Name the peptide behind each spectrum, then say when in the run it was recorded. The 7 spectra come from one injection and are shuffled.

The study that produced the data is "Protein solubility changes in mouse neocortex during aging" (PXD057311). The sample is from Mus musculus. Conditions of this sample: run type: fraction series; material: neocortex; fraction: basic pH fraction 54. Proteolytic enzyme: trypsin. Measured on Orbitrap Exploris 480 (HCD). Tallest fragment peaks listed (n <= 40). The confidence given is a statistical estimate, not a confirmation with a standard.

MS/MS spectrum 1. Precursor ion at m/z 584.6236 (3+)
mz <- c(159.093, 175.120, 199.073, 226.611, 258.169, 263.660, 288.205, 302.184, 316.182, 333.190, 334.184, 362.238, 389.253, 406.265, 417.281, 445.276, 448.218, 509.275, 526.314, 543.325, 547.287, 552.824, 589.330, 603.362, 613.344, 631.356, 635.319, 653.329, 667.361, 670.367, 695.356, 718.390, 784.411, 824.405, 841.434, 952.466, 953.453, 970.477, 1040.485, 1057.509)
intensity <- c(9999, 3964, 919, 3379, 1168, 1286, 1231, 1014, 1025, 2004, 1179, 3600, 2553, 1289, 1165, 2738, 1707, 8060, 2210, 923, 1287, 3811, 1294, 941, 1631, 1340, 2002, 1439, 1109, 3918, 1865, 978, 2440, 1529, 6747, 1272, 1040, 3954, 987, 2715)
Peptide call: (+304.21)-GM(+15.99)WSEGNGSHTIR
Assignment confidence: 0.99
Annotated peaks: y1 175.120, y2 288.205, y3 389.253, y4 526.314, y4^2 263.660, y5 613.344, y6 670.367, y7 784.411, y8 841.434, y9 970.477, y10 1057.509, b1 362.238, b2 509.275, b3 695.356, y8-NH3 824.405, y9-H2O 952.466, y9-NH3 953.453, y10-NH3 1040.485, b2-CH4SO 445.276, b3-CH4SO 631.356, b4-CH4SO 718.390, a3 667.361, immonium W 159.093
Elution time: 25.8 minutes

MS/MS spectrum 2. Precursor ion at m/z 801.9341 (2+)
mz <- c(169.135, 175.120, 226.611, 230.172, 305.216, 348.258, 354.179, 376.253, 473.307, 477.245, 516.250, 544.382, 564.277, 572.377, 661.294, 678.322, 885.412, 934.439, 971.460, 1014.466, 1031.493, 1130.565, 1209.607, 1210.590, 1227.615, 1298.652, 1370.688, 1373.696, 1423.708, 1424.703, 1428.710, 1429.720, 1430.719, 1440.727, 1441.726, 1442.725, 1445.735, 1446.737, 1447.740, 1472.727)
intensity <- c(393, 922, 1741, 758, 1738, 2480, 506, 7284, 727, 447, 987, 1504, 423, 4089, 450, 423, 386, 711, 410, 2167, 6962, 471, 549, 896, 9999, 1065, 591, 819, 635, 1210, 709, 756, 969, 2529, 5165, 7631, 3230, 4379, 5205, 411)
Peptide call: (+304.21)-APVPGAQNSSQSR
Assignment confidence: 0.99
Annotated peaks: y1 175.120, y4 477.245, y5 564.277, y6 678.322, y9 934.439, y10 1031.493, y10^2 516.250, y11 1130.565, y12 1227.615, b1 376.253, b2 473.307, b3 572.377, y6-NH3 661.294, y10-NH3 1014.466, y12-H2O 1209.607, y12-NH3 1210.590, a1 348.258, a3 544.382, int. PGAQ 354.179, intact tag 305.216
Elution time: 24.1 minutes

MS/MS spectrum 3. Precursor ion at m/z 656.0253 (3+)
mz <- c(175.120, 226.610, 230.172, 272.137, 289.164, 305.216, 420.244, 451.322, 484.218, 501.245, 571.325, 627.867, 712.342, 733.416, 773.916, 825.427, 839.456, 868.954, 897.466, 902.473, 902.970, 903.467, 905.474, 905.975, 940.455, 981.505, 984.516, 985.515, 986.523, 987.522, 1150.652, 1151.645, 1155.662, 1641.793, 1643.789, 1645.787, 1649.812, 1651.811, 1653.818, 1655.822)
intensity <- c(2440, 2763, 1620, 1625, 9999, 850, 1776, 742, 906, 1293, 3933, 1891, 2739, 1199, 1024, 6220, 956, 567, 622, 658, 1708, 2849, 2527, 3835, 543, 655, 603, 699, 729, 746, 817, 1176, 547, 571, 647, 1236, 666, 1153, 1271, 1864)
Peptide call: (+304.21)-DSSK(+304.21)DLPNPDNR
Assignment confidence: 0.99
Annotated peaks: y1 175.120, y2 289.164, y4 501.245, y6 712.342, y7 825.427, y8 940.455, y11^2 773.916, b1 420.244, b5^2 571.325, b6^2 627.867, b8^2 733.416, b10^2 839.456, y2-NH3 272.137, y4-NH3 484.218, intact tag 305.216
Elution time: 42.2 minutes

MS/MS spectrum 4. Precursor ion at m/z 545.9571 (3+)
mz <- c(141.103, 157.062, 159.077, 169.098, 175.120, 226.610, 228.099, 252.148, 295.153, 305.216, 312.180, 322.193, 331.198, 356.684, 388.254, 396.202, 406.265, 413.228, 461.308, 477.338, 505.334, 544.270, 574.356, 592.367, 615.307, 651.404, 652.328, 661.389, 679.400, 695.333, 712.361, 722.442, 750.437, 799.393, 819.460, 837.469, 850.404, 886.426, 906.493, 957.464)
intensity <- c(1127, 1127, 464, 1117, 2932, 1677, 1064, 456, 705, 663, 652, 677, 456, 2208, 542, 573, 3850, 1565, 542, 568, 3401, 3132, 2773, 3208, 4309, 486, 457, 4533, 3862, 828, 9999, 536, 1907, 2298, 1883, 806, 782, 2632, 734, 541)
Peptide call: (+304.21)-TVSSASSPAMTHR
Assignment confidence: 0.99
Annotated peaks: y1 175.120, y2 312.180, y3 413.228, y4 544.270, y5 615.307, y6 712.361, y6^2 356.684, y7 799.393, y8 886.426, y9 957.464, b1 406.265, b2 505.334, b3 592.367, b4 679.400, b5 750.437, b6 837.469, y2-NH3 295.153, y3-NH3 396.202, y6-NH3 695.333, b3-H2O 574.356, b4-H2O 661.389, b6-H2O 819.460, b7-H2O 906.493, a2 477.338, a4 651.404, a5 722.442, int. PA-CO 141.103, int. SA 159.077, int. PA 169.098, intact tag 305.216
Elution time: 18.2 minutes

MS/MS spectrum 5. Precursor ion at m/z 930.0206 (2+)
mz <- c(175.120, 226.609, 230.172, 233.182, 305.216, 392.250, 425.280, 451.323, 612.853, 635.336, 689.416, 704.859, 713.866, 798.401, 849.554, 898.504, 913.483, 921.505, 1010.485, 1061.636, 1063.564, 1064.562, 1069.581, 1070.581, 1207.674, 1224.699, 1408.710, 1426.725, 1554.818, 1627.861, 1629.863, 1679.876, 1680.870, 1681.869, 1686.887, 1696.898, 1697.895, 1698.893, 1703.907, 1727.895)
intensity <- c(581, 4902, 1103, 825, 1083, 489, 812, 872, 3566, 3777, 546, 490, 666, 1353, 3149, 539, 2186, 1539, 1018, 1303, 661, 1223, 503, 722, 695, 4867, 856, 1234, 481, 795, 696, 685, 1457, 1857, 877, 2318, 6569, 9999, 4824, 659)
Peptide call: (+304.21)-SQDYPDRLEK(+304.21)
Assignment confidence: 0.99
Annotated peaks: y1 451.323, y4 849.554, y6 1061.636, y7 1224.699, y7^2 612.853, b1 392.250, b3 635.336, b4 798.401, b6 1010.485, b9 1408.710, b9^2 704.859, y7-NH3 1207.674, parent-NH3^2 921.505, intact tag 305.216
Elution time: 50.4 minutes

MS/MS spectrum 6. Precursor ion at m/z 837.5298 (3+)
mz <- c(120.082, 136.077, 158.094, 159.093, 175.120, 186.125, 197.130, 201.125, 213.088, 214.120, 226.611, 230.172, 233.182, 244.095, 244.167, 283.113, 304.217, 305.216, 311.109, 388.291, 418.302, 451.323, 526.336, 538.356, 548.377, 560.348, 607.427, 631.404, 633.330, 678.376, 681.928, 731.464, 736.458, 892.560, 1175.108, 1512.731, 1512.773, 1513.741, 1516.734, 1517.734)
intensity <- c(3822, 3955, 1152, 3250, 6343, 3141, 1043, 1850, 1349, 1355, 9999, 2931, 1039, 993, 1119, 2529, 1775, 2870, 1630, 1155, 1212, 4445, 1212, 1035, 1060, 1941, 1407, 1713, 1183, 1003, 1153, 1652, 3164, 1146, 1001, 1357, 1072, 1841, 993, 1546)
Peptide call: (+304.21)-WK(+304.21)QPLTVIVTPTSK(+304.21)
Assignment confidence: 0.99
Annotated peaks: y1 451.323, y2 538.356, y4 736.458, b3^2 526.336, b5^2 631.404, b6^2 681.928, b7^2 731.464, immonium W 159.093, intact tag 305.216
Elution time: 90.7 minutes

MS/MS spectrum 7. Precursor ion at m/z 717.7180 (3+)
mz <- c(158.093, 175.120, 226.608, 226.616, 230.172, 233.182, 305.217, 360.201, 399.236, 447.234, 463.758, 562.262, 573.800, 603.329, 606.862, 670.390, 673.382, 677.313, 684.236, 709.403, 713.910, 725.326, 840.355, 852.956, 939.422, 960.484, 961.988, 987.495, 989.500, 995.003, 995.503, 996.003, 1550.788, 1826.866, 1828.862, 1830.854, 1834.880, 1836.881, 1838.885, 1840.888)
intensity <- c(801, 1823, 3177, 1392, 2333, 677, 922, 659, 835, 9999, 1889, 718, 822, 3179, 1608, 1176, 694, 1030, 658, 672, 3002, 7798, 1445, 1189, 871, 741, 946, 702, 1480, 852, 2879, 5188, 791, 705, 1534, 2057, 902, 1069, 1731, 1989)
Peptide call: (+304.21)-GTTSEK(+304.21)VDYDSQGR
Assignment confidence: 0.99
Annotated peaks: y1 175.120, y3 360.201, y4 447.234, y5 562.262, y6 725.326, y7 840.355, y8 939.422, b6^2 606.862, b8^2 713.910, b10^2 852.956, y1-NH3 158.093, intact tag 305.217
Elution time: 36.2 minutes